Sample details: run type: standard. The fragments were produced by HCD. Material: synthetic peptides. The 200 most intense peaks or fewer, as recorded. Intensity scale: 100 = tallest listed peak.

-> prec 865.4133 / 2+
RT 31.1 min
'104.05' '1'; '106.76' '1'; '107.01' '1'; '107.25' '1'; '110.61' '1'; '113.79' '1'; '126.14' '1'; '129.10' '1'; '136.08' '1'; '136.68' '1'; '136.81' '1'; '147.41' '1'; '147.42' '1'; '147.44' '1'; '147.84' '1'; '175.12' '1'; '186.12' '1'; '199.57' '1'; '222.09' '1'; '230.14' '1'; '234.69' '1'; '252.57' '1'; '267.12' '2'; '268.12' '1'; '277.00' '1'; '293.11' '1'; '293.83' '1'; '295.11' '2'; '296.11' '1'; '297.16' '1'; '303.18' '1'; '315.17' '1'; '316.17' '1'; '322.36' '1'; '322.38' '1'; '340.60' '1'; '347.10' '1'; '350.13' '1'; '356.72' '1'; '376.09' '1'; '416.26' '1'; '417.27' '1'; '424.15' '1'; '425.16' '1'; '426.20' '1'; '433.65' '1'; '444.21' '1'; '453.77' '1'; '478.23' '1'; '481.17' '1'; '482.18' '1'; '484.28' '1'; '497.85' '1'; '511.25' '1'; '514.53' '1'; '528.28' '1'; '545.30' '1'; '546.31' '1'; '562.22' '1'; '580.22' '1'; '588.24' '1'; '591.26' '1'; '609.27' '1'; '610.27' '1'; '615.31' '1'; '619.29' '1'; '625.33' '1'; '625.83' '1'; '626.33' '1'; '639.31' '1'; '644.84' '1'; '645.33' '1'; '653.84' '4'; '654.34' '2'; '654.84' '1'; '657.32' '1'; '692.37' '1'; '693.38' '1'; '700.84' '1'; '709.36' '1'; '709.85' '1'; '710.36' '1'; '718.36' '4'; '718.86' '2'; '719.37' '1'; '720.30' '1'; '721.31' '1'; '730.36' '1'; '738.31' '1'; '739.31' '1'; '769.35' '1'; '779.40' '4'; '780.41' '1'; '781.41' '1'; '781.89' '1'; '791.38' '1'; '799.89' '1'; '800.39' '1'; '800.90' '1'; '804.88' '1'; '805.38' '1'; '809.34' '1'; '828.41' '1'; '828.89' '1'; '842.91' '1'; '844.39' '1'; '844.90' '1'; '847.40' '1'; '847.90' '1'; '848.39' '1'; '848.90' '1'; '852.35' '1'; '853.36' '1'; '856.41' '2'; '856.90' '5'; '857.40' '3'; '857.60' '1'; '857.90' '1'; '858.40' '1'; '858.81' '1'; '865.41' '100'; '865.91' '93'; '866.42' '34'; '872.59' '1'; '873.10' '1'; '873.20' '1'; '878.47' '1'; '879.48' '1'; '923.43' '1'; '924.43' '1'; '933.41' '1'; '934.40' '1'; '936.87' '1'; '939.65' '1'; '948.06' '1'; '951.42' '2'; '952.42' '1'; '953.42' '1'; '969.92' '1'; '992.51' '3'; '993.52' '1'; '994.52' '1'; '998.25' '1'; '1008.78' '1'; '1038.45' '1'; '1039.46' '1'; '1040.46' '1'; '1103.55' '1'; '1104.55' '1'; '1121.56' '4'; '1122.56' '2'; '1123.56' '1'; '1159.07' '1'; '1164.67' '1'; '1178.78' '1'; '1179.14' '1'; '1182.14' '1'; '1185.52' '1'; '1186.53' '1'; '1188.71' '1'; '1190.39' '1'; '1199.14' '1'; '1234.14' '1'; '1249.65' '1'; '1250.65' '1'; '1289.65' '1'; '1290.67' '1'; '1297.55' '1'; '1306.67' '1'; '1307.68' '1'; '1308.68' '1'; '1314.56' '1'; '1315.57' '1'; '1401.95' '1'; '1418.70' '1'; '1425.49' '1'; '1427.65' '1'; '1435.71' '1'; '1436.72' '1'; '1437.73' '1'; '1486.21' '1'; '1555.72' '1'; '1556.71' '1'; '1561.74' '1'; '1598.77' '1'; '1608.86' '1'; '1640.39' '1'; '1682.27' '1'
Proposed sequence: MYEGKENVSFELQR
P(correct): 99%
Monoisotopic mass: 1728.8141 Da; Precursor mass error: -1.2 ppm; Bond coverage: 13 of 13; Neutral mass: 1728.812 Da; Stretches of unproven order: none
Labelled peaks: precursor^2+ (865.41); precursor^2+ M+1 (865.91); precursor^2+ M+2 (866.42); precursor-17^2+ (856.90); y9 (1121.56); y6 (779.40); y12^2+ (718.36); y11^2+ (653.84); precursor-17^2+ M+1 (857.40); y8 (992.51); y12^2+ M+1 (718.86); precursor-18^2+ (856.41); y11^2+ M+1 (654.34); y9 M+1 (1122.56); a2 (267.12); b8 (951.42); b2 (295.11); y11 (1306.67); y13^2+ M+1 (800.39); y13^2+ (799.89); y6 M+1 (780.41); b6 (738.31); y7 (878.47); precursor-17^2+ M+2 (857.90); y12-18^2+ (709.36); b5 (609.27); y3 (416.26); b3 (424.15); y10^2+ (625.33); y8 M+1 (993.52); y5 (692.37); y4 (545.30); y12 (1435.71); y1 (175.12); y12-18^2+ M+1 (709.85); y11 M+1 (1307.68); y12^2+ M+2 (719.37); b8 M+1 (952.42); internal EGK (315.17); y11^2+ M+2 (654.84); b7 (852.35); y10^2+ M+1 (625.83); b4 (481.17); b6-18 (720.30); y12 M+1 (1436.72); y7 M+1 (879.48); y2 (303.18); y10 (1249.65); y13^2+ M+2 (800.90); internal GK (186.12); internal EGK-18 (297.16); b11 (1314.56); b9 (1038.45); b13 (1555.72); y5 M+1 (693.38); b6 M+1 (739.31); y10 M+1 (1250.65); b13 M+1 (1556.71); y6 M+2 (781.41); y9 M+2 (1123.56); b11 M+1 (1315.57); y12-18^2+ M+2 (710.36); a2 M+1 (268.12); b12 (1427.65); internal YE (293.11); b5 M+1 (610.27); y12 M+2 (1437.73); a8 (923.43); b3 M+1 (425.16); y4-17 (528.28); internal YEG (350.13); precursor-17^2+ M+3 (858.40); b10 (1185.52); b7 M+1 (853.36); b10 M+1 (1186.53); b9 M+1 (1039.46); y12-17 (1418.70); Imm-M (104.05); y4 M+1 (546.31); y8 M+2 (994.52); b8 M+2 (953.42); b8-17 (934.40); y3 M+1 (417.27); b2 M+1 (296.11); internal EGKE (444.21); b6-18 M+1 (721.31); y9-18 (1103.55); y11 M+2 (1308.68); y11-17^2+ (645.33); b5-18 (591.26); y13-17^2+ (791.38); b9 M+2 (1040.46); a8 M+1 (924.43); y9-18 M+1 (1104.55); internal YEGK (478.23); Imm-Y (136.08); y11-18^2+ (644.84); internal EGK M+1 (316.17); y13 (1598.77); b4 M+1 (482.18); y10^2+ M+2 (626.33); b11-17 (1297.55); b8-18 (933.41); b13-18^2+ (769.35); y11-17 (1289.65)